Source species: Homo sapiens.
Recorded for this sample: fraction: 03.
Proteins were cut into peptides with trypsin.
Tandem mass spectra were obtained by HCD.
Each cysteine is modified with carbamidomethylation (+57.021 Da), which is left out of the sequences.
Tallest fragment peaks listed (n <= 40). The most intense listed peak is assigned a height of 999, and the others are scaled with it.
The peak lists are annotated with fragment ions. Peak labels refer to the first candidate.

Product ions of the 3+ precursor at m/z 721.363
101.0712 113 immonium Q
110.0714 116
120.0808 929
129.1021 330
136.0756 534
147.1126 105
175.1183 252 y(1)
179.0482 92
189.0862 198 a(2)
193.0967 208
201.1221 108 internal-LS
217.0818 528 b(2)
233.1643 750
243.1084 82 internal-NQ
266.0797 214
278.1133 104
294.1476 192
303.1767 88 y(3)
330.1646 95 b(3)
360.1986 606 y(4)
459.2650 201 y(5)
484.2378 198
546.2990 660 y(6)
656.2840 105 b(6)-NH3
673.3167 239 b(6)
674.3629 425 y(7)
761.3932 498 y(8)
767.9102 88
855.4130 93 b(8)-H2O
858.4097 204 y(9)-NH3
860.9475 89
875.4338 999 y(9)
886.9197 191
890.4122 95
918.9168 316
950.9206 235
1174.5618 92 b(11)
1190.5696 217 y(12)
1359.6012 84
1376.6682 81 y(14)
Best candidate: SEITNQLSVSDINSQSVGGAR, confident, 99%
Calculated monoisotopic mass: 2161.0611 Da
Share of listed intensity explained: 55%
Protein match: Zinc finger FYVE domain-containing protein 16 (ZFYVE16, Q7Z3T8)
Residues: 628-648
Taxon: Homo sapiens
Observed mass: 2161.067 Da